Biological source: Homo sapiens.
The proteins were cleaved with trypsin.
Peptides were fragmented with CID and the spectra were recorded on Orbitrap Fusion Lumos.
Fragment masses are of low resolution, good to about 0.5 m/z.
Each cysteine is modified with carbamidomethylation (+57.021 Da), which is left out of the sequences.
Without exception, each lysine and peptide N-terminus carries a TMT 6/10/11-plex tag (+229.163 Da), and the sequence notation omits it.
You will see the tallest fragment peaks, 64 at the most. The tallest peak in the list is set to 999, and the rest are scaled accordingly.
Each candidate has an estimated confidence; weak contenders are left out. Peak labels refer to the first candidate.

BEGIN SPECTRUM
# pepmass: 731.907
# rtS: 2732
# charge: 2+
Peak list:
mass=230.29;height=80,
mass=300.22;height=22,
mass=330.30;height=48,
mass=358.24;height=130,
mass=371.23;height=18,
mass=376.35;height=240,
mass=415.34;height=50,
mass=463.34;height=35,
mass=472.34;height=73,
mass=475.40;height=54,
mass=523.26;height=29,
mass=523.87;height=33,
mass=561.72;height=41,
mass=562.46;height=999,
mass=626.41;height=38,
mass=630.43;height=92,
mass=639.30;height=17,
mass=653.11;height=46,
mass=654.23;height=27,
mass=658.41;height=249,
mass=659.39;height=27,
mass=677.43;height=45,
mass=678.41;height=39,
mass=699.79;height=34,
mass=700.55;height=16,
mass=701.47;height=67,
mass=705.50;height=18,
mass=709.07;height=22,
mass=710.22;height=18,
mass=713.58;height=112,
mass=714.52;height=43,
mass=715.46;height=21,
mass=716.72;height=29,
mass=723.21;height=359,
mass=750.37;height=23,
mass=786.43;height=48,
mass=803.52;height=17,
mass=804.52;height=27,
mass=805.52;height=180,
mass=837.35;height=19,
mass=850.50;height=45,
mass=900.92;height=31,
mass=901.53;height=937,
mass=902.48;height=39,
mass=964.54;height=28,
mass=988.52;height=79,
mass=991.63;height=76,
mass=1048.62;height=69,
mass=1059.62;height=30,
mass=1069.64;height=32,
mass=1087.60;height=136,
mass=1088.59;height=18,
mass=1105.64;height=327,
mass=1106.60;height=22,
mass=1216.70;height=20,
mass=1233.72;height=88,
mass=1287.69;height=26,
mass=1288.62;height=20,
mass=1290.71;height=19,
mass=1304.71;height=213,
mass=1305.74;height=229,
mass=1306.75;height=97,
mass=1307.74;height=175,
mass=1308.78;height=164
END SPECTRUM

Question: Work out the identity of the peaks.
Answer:
ion	m/z
y1	376.35
y2	475.40
y3	562.46
y4	677.43
y6	805.52
y7	991.63
y8	1048.62
y9	1105.64
b1	358.24
b2	415.34
b3	472.34
b4	658.41
b6	786.43
b7	901.53
b8	988.52
b9	1087.60
b9-H2O	1069.64
a1	330.30
a4	630.43
a5	701.47
a9	1059.62
precursor-H2O++	723.21
b7 isotope	902.48
y9 isotope	1106.60

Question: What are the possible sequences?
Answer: QGGWAGDSVK
Confidence in the match: very high, 98%

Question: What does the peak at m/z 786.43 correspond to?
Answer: The peak at m/z 786.43 is assigned to b6, which represents the first 6 residues (QGGWAG), charge 1+.

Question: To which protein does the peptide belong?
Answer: Intraflagellar transport protein 43 homolog (IFT43, Q96FT9), residues 60 to 69.

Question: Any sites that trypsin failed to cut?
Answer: None present.

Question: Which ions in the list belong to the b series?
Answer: b1, b2, b3, b4, b6, b7, b8 and b9.